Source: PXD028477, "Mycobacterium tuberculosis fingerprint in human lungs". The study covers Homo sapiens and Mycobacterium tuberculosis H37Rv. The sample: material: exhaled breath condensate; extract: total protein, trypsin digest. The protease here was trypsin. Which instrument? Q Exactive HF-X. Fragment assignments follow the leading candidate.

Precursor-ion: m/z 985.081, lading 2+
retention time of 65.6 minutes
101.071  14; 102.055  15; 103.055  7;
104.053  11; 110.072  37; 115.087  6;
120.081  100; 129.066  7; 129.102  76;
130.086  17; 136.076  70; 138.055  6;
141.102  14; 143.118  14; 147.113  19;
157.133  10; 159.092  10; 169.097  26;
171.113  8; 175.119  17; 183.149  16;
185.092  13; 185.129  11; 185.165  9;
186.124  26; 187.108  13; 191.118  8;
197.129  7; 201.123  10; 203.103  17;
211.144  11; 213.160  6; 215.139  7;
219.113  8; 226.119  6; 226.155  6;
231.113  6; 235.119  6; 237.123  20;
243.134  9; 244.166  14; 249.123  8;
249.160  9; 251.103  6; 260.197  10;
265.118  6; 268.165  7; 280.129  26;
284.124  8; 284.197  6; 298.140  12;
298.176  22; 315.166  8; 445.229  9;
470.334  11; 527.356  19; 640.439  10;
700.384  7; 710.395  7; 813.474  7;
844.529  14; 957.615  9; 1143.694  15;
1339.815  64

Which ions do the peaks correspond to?
147.113 → y1 +K
260.197 → y2 +I
470.334 → y4 +PI
527.356 → y5 +G
640.439 → y6 +L
844.529 → y8 +GF
957.615 → y9 +L
1143.694 → y10 +W
1339.815 → y12 +PV
203.103 → b2 +TT
445.229 → b4 +IE
129.102 → y1-H2O
130.086 → y1-NH3
185.092 → b2-H2O
298.176 → b3-H2O
268.165 → internal LGP
700.384 → internal PVWLGF
102.055 → imm(E)
120.081 → imm(F)
159.092 → imm(W)

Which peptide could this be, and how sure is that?
TTIEK(cam)PVWLGFLGPIIK
Probability correct: 90%